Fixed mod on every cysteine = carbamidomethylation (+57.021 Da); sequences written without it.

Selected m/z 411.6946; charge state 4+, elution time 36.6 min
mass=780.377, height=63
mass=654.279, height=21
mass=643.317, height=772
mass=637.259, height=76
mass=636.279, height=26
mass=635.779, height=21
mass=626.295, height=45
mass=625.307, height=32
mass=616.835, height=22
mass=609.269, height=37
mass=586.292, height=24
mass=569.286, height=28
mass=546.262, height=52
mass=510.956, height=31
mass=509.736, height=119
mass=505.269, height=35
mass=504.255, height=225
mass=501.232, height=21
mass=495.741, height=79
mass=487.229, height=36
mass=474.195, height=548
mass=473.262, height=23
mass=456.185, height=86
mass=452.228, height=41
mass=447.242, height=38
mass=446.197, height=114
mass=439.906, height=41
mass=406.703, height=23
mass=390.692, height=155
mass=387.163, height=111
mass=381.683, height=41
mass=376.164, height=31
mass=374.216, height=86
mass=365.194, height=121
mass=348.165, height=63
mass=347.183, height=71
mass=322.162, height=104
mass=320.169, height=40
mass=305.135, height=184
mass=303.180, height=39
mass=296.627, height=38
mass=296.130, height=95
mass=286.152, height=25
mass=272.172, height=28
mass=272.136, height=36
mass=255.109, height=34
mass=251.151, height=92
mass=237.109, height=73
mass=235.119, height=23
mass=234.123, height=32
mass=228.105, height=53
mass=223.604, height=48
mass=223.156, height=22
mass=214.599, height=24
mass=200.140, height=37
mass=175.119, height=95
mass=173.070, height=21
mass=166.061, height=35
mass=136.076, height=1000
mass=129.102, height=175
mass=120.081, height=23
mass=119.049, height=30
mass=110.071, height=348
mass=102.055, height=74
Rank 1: DRDSYNLHPGDAQR (99%)
Modified residues: none
Error: +2.7 ppm
Explained intensity: 72%
Cleavages seen: 10 of 13
Residues whose order the peaks leave open: D1-R2, N6-L7, G10-D11
Ions assigned:
- y1+ +R, 175.119
- y2+ +Q, 303.180
- y3+ +A, 374.216
- y5+ +GD, 546.262
- y6+ +P, 643.317
- y6++, 322.162
- y7+ +H, 780.377
- y7++, 390.692
- y9++ +NL, 504.255
- b2+ +DR, 272.136
- b3+ +D, 387.163
- b4+ +S, 474.195
- b5+ +Y, 637.259
- b11++, 635.779
- y2-NH3+, 286.152
- y6-H2O+, 625.307
- y6-NH3+, 626.295
- y7-H2O++, 381.683
- y9-NH3++, 495.741
- b2-NH3+, 255.109
- b4-H2O+, 456.185
- a4+, 446.197
- int LH-CO, 223.156
- int HP, 235.119
- int LH, 251.151
- int NLH, 365.194
- Imm-H, 110.071
- Imm-Y, 136.076
- b11++ isotope, 636.279

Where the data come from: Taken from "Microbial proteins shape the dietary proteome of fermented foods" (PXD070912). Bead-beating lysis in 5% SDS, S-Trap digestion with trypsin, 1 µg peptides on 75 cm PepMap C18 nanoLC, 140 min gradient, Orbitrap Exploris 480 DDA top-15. Experimental condition: material: tempeh; extract: SDS lysate, S-Trap tryptic peptides. Proteolytic enzyme: trypsin. Instrument = Orbitrap Exploris 480; fragmentation = HCD.